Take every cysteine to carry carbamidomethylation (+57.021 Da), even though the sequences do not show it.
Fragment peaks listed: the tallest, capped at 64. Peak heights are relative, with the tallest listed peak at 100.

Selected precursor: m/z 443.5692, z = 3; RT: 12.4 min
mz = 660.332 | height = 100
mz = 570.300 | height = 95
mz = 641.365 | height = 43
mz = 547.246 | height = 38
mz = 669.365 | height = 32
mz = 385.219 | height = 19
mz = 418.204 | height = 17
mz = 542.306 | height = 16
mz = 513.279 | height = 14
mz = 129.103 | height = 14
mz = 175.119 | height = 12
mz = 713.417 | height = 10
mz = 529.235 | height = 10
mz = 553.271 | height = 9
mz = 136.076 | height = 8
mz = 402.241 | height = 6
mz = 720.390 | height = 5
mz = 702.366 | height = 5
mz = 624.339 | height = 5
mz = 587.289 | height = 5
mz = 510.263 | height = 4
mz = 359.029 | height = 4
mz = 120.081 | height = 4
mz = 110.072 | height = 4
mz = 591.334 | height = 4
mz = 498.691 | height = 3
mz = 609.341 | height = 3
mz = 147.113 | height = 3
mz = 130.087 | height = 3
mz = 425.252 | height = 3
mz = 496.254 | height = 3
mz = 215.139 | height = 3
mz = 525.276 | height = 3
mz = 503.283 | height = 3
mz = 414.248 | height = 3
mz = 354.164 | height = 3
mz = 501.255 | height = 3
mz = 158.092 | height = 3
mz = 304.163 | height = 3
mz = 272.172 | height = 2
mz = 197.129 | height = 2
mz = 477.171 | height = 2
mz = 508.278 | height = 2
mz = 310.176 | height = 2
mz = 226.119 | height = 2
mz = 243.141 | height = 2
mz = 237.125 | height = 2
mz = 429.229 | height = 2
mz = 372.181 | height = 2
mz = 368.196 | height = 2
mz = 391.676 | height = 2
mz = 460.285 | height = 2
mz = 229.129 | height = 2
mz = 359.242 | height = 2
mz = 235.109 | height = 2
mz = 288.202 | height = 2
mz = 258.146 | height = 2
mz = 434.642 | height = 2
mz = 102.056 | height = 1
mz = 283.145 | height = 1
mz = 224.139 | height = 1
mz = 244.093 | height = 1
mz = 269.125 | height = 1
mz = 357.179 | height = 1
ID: RIDQGVLENER - 99%
Modifications: none | Monoisotopic mass: 1327.6844 Da | Precursor mass error: +1.0 ppm | Bonds covered: 8 of 10 | Neutral mass: 1327.686 Da | Order taken from the database: R1-D3
What each peak is:
mz = 660.332 | height = 100 | label = y5
mz = 570.300 | height = 95 | label = b5
mz = 641.365 | height = 43 | label = ?
mz = 547.246 | height = 38 | label = y4
mz = 669.365 | height = 32 | label = b6
mz = 385.219 | height = 19 | label = b3
mz = 418.204 | height = 17 | label = y3
mz = 542.306 | height = 16 | label = a5
mz = 513.279 | height = 14 | label = b4
mz = 129.103 | height = 14 | label = ?
mz = 175.119 | height = 12 | label = y1
mz = 713.417 | height = 10 | label = ?
mz = 529.235 | height = 10 | label = y4-18
mz = 553.271 | height = 9 | label = b5-17
mz = 136.076 | height = 8 | label = ?
mz = 402.241 | height = 6 | label = ?
mz = 720.390 | height = 5 | label = ?
mz = 702.366 | height = 5 | label = ?
mz = 624.339 | height = 5 | label = ?
mz = 587.289 | height = 5 | label = ?
mz = 510.263 | height = 4 | label = ?
mz = 359.029 | height = 4 | label = ?
mz = 120.081 | height = 4 | label = ?
mz = 110.072 | height = 4 | label = ?
mz = 591.334 | height = 4 | label = ?
mz = 498.691 | height = 3 | label = ?
mz = 609.341 | height = 3 | label = ?
mz = 147.113 | height = 3 | label = ?
mz = 130.087 | height = 3 | label = ?
mz = 425.252 | height = 3 | label = ?
mz = 496.254 | height = 3 | label = b4-17
mz = 215.139 | height = 3 | label = ?
mz = 525.276 | height = 3 | label = ?
mz = 503.283 | height = 3 | label = ?
mz = 414.248 | height = 3 | label = ?
mz = 354.164 | height = 3 | label = ?
mz = 501.255 | height = 3 | label = ?
mz = 158.092 | height = 3 | label = y1-17
mz = 304.163 | height = 3 | label = y2
mz = 272.172 | height = 2 | label = ?
mz = 197.129 | height = 2 | label = ?
mz = 477.171 | height = 2 | label = ?
mz = 508.278 | height = 2 | label = ?
mz = 310.176 | height = 2 | label = ?
mz = 226.119 | height = 2 | label = ?
mz = 243.141 | height = 2 | label = ?
mz = 237.125 | height = 2 | label = ?
mz = 429.229 | height = 2 | label = ?
mz = 372.181 | height = 2 | label = ?
mz = 368.196 | height = 2 | label = b3-17
mz = 391.676 | height = 2 | label = ?
mz = 460.285 | height = 2 | label = ?
mz = 229.129 | height = 2 | label = ?
mz = 359.242 | height = 2 | label = ?
mz = 235.109 | height = 2 | label = ?
mz = 288.202 | height = 2 | label = ?
mz = 258.146 | height = 2 | label = ?
mz = 434.642 | height = 2 | label = ?
mz = 102.056 | height = 1 | label = imm(E)
mz = 283.145 | height = 1 | label = ?
mz = 224.139 | height = 1 | label = ?
mz = 244.093 | height = 1 | label = int. DQ
mz = 269.125 | height = 1 | label = ?
mz = 357.179 | height = 1 | label = int. IDQ

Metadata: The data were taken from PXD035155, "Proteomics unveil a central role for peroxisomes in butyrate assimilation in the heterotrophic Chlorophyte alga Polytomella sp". The sample was sourced from Polytomella sp. SAG 198.80. Sample details: strain: SAG 198.80; material: cells; medium: HAP medium with acetate (1 gC/L); time: exponential growth phase. The peptides result from digestion with trypsin. Mass spectrometer used: Q Exactive HF.